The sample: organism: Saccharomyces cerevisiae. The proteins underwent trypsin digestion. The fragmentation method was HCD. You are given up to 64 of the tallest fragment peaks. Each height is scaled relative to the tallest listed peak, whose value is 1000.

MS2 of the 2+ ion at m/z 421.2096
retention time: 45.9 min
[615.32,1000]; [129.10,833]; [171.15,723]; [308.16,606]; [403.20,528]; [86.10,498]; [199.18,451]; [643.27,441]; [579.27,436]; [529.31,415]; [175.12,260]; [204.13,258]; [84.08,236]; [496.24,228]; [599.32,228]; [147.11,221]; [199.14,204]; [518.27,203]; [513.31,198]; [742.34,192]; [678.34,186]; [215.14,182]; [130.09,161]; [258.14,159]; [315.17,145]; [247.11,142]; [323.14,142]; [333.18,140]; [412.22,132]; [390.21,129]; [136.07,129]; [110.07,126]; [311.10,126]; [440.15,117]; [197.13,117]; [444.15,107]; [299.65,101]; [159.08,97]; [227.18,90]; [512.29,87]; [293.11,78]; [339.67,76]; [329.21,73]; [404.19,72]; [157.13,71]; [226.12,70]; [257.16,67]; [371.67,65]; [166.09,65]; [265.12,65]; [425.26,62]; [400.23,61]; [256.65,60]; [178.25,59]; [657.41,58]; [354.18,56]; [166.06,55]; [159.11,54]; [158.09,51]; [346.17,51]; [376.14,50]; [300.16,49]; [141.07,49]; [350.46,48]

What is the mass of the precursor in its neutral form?
It comes to 840.405 Da, via (m/z − 1.00728) × 2.

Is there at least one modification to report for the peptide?
Affirmative: oxidation on M3.

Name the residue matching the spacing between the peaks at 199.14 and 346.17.
With a residue mass of 147.04, methionine (M) with oxidation matches the gap of 147.03.

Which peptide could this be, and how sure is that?
VVM(ox)YEGK
Estimated confidence: very high

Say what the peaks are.
  147.11 y1
  204.13 y2
  333.18 y3
  496.24 y4
  643.27 y5
  742.34 y6
  371.67 y6++
  199.14 b2
  346.17 b3
  129.10 y1-H2O
  130.09 y1-NH3
  315.17 y3-H2O
  579.27 y5-CH4SO
  678.34 y6-CH4SO
  339.67 y6-CH4SO++
  171.15 a2
  440.15 internal-M(ox)YE
  84.08 Imm-K-NH3
  136.07 Imm-Y

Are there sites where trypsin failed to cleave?
The peptide contains none.